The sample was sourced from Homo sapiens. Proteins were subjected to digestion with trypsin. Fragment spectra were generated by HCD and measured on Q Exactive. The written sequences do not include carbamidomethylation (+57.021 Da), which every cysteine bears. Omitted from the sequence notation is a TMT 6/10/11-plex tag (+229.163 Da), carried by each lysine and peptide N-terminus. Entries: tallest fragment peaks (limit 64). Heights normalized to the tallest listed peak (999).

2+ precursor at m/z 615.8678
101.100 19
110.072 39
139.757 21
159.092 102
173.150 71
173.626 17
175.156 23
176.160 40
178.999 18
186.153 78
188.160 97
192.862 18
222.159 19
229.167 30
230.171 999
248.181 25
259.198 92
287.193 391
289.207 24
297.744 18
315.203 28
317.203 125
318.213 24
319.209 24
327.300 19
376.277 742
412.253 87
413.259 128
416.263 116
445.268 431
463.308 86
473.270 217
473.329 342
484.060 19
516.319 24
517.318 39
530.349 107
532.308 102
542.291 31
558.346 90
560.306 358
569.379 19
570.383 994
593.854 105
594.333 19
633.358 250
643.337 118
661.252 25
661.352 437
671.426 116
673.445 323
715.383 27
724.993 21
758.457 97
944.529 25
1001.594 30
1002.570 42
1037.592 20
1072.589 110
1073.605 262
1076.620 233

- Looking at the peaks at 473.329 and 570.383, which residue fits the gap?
  The gap equals 97.054 and corresponds to proline (P), which has a residue mass of 97.053.

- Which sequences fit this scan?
  GWSTPPK, 0.99

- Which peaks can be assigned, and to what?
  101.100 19 unknown
110.072 39 unknown
139.757 21 unknown
159.092 102 imm(W)
173.150 71 unknown
173.626 17 unknown
175.156 23 unknown
176.160 40 unknown
178.999 18 unknown
186.153 78 unknown
188.160 97 unknown
192.862 18 unknown
222.159 19 unknown
229.167 30 unknown
230.171 999 cleaved tag
248.181 25 unknown
259.198 92 a1
287.193 391 b1
289.207 24 unknown
297.744 18 unknown
315.203 28 unknown
317.203 125 unknown
318.213 24 unknown
319.209 24 unknown
327.300 19 unknown
376.277 742 y1
412.253 87 unknown
413.259 128 unknown
416.263 116 unknown
445.268 431 unknown
463.308 86 unknown
473.270 217 b2
473.329 342 y2
484.060 19 unknown
516.319 24 unknown
517.318 39 unknown
530.349 107 unknown
532.308 102 a3
542.291 31 b3-18
558.346 90 unknown
560.306 358 b3
569.379 19 unknown
570.383 994 y3
593.854 105 unknown
594.333 19 unknown
633.358 250 a4
643.337 118 b4-18
661.252 25 unknown
661.352 437 b4
671.426 116 y4
673.445 323 unknown
715.383 27 unknown
724.993 21 unknown
758.457 97 y5
944.529 25 y6
1001.594 30 unknown
1002.570 42 unknown
1037.592 20 unknown
1072.589 110 unknown
1073.605 262 unknown
1076.620 233 unknown